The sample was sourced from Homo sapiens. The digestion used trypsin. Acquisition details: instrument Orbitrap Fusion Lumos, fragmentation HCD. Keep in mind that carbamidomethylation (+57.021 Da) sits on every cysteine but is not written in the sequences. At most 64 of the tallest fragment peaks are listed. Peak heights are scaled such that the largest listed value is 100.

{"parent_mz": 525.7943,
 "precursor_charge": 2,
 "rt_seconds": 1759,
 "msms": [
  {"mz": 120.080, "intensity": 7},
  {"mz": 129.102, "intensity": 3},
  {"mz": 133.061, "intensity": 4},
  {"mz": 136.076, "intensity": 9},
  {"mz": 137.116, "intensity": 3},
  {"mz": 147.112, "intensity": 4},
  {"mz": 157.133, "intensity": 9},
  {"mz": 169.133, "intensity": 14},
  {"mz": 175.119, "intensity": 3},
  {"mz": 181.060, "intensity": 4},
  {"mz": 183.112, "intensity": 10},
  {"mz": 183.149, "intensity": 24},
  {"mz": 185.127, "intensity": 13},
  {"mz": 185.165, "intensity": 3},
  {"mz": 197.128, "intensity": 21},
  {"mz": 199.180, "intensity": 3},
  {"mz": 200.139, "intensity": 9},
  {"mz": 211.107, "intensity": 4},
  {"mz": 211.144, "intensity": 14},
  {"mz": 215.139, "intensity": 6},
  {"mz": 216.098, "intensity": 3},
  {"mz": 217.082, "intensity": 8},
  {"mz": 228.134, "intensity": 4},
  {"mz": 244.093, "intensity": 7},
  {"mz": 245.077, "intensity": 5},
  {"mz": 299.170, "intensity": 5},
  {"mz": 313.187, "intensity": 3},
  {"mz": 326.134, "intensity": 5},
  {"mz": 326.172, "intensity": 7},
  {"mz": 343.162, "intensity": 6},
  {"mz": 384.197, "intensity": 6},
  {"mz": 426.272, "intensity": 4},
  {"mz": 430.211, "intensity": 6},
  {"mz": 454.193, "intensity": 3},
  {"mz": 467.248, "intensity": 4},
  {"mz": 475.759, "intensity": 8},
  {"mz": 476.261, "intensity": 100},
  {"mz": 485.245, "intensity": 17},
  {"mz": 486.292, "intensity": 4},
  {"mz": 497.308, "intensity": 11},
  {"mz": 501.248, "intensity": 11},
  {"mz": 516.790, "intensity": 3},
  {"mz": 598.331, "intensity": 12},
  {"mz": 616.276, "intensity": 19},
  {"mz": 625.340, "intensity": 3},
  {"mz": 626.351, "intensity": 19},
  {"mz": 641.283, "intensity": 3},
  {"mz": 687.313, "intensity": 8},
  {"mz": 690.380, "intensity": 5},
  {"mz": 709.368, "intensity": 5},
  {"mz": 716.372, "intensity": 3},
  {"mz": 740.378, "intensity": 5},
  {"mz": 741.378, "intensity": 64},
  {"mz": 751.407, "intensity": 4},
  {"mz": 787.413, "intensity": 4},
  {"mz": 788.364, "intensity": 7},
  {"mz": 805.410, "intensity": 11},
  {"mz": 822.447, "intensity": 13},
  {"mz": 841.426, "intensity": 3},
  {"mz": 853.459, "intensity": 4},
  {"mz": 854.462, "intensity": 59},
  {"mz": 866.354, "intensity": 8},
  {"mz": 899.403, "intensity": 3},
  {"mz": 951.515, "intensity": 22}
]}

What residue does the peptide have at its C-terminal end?
That is arginine (R).

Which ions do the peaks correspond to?
y_8++ (476.261) | y_6 (741.378) | y_7 (854.462) | internal PL-CO (183.149) | y_8 (951.515) | b_2 (197.128) | y_5 (626.351) | internal PL (211.144) | a_2 (169.133) | y_1 (185.127) | y_4 (497.308) | internal DE-CO (217.082) | internal PLD (326.172) | internal DE (245.077) | y_3 (426.272) | parent-H2O++ (516.790) | y_2 (313.187)

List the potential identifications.
VPLDEALQR(+10.01) (very high, 99%)

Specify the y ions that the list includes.
y1, y2, y3, y4, y5, y6, y7 and y8.